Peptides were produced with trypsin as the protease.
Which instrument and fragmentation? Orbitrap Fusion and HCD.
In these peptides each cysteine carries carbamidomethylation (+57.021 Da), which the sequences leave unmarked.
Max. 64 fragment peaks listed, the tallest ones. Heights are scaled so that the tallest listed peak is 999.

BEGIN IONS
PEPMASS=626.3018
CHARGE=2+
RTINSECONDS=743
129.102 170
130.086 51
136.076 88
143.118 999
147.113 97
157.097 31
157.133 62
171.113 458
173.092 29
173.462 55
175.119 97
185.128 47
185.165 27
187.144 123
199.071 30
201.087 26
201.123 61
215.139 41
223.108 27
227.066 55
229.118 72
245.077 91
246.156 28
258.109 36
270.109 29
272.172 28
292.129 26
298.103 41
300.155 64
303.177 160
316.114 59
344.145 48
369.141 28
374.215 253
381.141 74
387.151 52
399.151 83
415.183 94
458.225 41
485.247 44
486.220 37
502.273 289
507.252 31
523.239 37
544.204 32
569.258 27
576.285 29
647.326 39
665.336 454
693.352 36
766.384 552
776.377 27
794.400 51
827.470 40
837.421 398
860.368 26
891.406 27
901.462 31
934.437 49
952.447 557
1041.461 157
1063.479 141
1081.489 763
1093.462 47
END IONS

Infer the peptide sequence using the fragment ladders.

Neutral mass 1250.589 Da (precursor m/z 626.3018, 2+).

y series, reading in from the C-terminus, initial value water plus a proton (19.018):
y1 175.119: +156.101 = R
y2 246.156: +71.037 = A
y3 303.177: +57.021 = G
y4 374.215: +71.038 = A
y5 502.273: +128.058 = Q
y6 665.336: +163.063 = Y
y7 766.384: +101.048 = T
y8 837.421: +71.037 = A
y9 952.447: +115.026 = D
y10 1081.489: +129.042 = E
MH+ minus the last y ion: 170.11 = a gap that could be A + V, or G + L/I

The b-ion series, read from the N-terminus, with a start of 1.007 (one proton):
b2 171.113: +170.106 = a gap that could be A + V, or G + L/I
b3 300.155: +129.042 = E
b4 415.183: +115.028 = D
b5 486.220: +71.037 = A

Combined: <170.106>EDATYQAGAR. These steps give only the mass of each gap.

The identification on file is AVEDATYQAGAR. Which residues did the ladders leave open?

170.106 Da is AV, whose residues add up to 170.106.
The peptide's calculated mass is 1250.589 Da.

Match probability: 99%
Assignments:
* 136.076 = Y immonium
* 143.118 = a2
* 171.113 = b2
* 173.092 = internal AT
* 175.119 = y1
* 201.123 = internal VE-CO
* 227.066 = internal ED-H2O
* 229.118 = internal VE
* 245.077 = internal ED
* 246.156 = y2
* 292.129 = internal YQ
* 298.103 = internal EDA-H2O
* 300.155 = b3
* 303.177 = y3
* 316.114 = internal EDA
* 344.145 = internal VED
* 374.215 = y4
* 415.183 = b4
* 458.225 = a5
* 485.247 = y5-NH3
* 486.220 = b5
* 502.273 = y5
* 569.258 = b6-H2O
* 665.336 = y6
* 766.384 = y7
* 837.421 = y8
* 934.437 = y9-H2O
* 952.447 = y9
* 1063.479 = y10-H2O
* 1081.489 = y10